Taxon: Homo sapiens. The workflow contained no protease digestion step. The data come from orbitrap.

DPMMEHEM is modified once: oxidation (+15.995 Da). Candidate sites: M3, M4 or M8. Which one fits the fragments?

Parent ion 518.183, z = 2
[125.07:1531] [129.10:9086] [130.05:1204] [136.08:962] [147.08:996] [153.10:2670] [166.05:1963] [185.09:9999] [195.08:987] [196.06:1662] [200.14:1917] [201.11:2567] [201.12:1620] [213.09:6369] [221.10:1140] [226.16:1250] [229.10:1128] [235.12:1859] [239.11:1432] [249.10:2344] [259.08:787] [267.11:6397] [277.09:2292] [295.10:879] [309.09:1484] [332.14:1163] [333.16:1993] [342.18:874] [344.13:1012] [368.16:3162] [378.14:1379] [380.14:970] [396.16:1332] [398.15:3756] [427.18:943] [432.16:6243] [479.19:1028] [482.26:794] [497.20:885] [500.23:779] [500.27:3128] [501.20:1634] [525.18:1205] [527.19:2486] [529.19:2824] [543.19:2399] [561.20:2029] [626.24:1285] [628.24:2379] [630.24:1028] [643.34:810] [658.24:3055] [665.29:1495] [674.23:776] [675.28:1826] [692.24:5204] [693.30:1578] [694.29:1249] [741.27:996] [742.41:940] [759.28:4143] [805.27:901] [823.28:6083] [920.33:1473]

Modified at M8: DPMMEHEM[+15.9949]. The ions y(1) at 166.05, y(3) at 432.16 and y(4) at 561.20 fit M8 and not M4. Supporting ion data: y(3) at 432.16, y(4) at 561.20 and y(5) at 692.24. Fit: M8, not M3.

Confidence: 99%
Ion assignments:
y(1)	166.05
a(2)	185.09
b(2)-H2O	195.08
b(2)	213.09
y(2)-H2O	277.09
y(2)	295.10
b(3)	344.13
y(3)-CH4SO	368.16
internal EHE-H2O	378.14
internal MEH-H2O	380.14
internal EHE	396.16
internal MEH	398.15
y(3)	432.16
y(4)-CH4SO	497.20
internal MEHE	527.19
internal MMEH	529.19
y(4)-H2O	543.19
y(4)	561.20
internal PMMEH	626.24
y(5)-CH4SO	628.24
y(5)-H2O	674.23
y(5)	692.24
b(6)	741.27
y(6)-CH4SO	759.28
y(6)-H2O	805.27
y(6)	823.28
y(7)	920.33